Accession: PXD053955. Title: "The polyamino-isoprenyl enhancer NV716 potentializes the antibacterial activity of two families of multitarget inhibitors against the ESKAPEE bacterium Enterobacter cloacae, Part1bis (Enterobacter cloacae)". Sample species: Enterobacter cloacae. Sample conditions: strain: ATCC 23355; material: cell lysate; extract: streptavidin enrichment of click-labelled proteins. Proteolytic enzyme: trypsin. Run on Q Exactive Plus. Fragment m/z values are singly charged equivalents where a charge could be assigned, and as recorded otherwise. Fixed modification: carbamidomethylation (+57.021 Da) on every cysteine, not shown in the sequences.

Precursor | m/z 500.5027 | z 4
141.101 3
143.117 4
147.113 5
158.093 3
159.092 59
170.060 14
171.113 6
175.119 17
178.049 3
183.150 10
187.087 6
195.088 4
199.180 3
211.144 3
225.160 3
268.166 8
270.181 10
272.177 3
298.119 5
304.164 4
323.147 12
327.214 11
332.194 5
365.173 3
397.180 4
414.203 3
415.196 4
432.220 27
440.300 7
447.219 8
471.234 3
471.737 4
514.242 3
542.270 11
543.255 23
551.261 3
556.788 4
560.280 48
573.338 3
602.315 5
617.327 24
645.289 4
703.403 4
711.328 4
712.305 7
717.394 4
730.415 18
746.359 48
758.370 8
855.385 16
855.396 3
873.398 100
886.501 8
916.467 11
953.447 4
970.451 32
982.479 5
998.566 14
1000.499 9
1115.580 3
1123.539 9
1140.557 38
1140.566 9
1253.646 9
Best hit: GHQHANLDPLGLWQQER (99%)
Formula: C87H131N29O26
Precursor error: -0.2 ppm
Explained intensity: 71%
Bonds covered: 13 of 16
From protein: 2-oxoglutarate dehydrogenase E1 component (sucA, A0ABD0BRS9)
Residues: 103-119
Organism: Enterobacter cloacae
Observed mass: 1997.982 Da
Order not shown by the fragments: G1-H2, H4-N6
Annotated peaks:
141.101 3 ?
143.117 4 int. LG-CO
147.113 5 ?
158.093 3 y(1)-NH3
159.092 59 immonium W
170.060 14 ?
171.113 6 int. LG
175.119 17 y(1)
178.049 3 ?
183.150 10 int. PL-CO
187.087 6 ?
195.088 4 b(2)
199.180 3 ?
211.144 3 int. PL
225.160 3 ?
268.166 8 int. PLG
270.181 10 ?
272.177 3 ?
298.119 5 ?
304.164 4 y(2)
323.147 12 b(3)
327.214 11 ?
332.194 5 ?
365.173 3 y(5)-NH3^2
397.180 4 ?
414.203 3 int. ANLD
415.196 4 y(3)-NH3
432.220 27 y(3)
440.300 7 ?
447.219 8 ?
471.234 3 ?
471.737 4 ?
514.242 3 ?
542.270 11 b(10)^2
543.255 23 y(4)-NH3
551.261 3 ?
556.788 4 ?
560.280 48 y(4)
573.338 3 ?
602.315 5 y(15)^3
617.327 24 ?
645.289 4 b(6)
703.403 4 ?
711.328 4 ?
712.305 7 ?
717.394 4 ?
730.415 18 ?
746.359 48 y(5)
758.370 8 b(7)
855.385 16 b(8)-H2O
855.396 3 ?
873.398 100 b(8)
886.501 8 ?
916.467 11 y(7)
953.447 4 ?
970.451 32 b(9)
982.479 5 ?
998.566 14 ?
1000.499 9 ?
1115.580 3 ?
1123.539 9 b(11)-NH3
1140.557 38 b(11)
1140.566 9 ?
1253.646 9 b(12)